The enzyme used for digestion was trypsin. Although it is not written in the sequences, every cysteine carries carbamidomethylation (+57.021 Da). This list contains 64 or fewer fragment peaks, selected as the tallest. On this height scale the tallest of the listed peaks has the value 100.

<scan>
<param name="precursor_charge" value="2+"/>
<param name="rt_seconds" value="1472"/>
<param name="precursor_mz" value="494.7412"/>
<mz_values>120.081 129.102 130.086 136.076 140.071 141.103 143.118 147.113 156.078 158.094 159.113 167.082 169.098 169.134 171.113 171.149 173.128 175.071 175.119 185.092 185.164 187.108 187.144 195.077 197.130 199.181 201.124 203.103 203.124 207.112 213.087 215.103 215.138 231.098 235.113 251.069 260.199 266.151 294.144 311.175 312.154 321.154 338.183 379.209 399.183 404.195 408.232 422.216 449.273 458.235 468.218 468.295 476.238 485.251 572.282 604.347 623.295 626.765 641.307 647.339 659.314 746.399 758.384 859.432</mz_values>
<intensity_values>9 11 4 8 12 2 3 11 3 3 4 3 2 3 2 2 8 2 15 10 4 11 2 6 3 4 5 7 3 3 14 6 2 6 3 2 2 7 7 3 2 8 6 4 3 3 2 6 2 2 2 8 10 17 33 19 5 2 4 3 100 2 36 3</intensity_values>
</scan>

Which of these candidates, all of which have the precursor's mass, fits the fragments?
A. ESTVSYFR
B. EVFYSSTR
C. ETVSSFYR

C
Per candidate, the matched b and y ions number 4 for A, 2 for B and 8 for C.

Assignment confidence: 99%
Peak identities: 120.08 imm F, 136.08 imm Y, 158.09 y1-NH3, 159.11 int VS-CO, 169.10 int VS-H2O, 173.13 int TV-CO, 175.07 int SS, 175.12 y1, 187.11 int VS, 201.12 int TV, 203.10 a2, 213.09 b2-H2O, 231.10 b2, 312.15 b3-H2O, 321.15 y2-NH3, 338.18 y2, 485.25 y3, 572.28 y4, 641.31 y5-H2O, 659.31 y5, 758.38 y6, 859.43 y7